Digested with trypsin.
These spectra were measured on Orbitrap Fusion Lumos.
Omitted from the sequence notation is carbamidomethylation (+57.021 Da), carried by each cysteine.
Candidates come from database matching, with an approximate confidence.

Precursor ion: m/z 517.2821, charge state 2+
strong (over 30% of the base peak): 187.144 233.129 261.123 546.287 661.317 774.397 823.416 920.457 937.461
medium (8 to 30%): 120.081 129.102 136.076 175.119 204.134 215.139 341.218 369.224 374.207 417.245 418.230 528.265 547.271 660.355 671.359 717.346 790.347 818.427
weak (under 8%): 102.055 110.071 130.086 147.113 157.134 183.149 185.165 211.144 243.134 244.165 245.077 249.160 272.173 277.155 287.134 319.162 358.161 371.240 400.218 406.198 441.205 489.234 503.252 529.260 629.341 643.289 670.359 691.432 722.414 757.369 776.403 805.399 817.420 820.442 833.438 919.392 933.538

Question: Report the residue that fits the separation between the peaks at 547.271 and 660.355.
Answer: The spacing of 113.084 matches leucine or isoleucine (L/I), whose residue mass is 113.084.

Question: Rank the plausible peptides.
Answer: LPYLEVDGK
Confidence in the match: 98%
Lower-ranked matches: none found

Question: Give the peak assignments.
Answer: 102.06 [Imm-E]; 129.10 [y1-H2O]; 130.09 [y1-NH3]; 136.08 [Imm-Y]; 147.11 [y1]; 183.15 [a2]; 204.13 [y2]; 211.14 [b2]; 319.16 [y3]; 374.21 [b3]; 400.22 [y4-H2O]; 406.20 [int. YLE]; 418.23 [y4]; 503.25 [int. PYLE]; 529.26 [y5-H2O]; 547.27 [y5]; 660.36 [y6]; 717.35 [int. PYLEVD]; 805.40 [y7-H2O]; 823.42 [y7]

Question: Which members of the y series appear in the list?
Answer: y1, y2, y3, y4, y5, y6 and y7.

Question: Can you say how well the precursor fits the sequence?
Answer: Computed m/z 517.2819, giving +0.5 ppm error.

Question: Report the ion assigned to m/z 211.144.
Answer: That's b2 at m/z 211.144, in other words the first 2 residues (LP), charge 1+.

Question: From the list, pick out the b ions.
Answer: b2 and b3.